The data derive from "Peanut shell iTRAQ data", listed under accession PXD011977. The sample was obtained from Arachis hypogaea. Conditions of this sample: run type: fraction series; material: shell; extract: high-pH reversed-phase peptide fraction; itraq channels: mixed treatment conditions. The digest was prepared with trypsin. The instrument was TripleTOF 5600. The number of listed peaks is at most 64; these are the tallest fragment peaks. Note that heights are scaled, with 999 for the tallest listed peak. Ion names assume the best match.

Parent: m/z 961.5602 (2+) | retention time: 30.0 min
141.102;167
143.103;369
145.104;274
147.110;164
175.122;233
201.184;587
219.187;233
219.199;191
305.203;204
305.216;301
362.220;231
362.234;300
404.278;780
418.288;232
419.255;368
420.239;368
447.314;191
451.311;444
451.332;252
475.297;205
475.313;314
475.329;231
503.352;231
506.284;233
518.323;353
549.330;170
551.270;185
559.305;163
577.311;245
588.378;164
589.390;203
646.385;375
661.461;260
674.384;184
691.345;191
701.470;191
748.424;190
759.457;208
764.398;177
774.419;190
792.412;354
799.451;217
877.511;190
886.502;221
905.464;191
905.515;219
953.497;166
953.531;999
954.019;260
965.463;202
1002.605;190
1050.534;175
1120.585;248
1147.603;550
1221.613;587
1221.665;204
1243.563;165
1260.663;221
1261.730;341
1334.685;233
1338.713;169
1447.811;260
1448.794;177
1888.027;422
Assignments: y1 (175.122), y8 (799.451), y11 (1120.585), y12 (1221.613), y13 (1334.685), y14 (1447.811), b1 (362.234), b2 (475.313), tag ion (305.216)
Top hit: (itraq8)-GIIITAYSPLGAQGTR [probable]
Elemental formula: C79[13C]7H144N23[15N]O25
Calculated monoisotopic mass: 1921.0940 Da
Mass error: +6.2 ppm
Bond coverage: 7 of 15
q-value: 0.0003
Source protein: NADP-dependent oxidoreductase domain-containing protein (Ahy_B07g088906, A0A444YFT9)
Position in protein: 209-224
Protein's organism: Arachis hypogaea
Measured neutral mass: 1921.106 Da
Residues the ladder does not order: A6-S8, P9-T15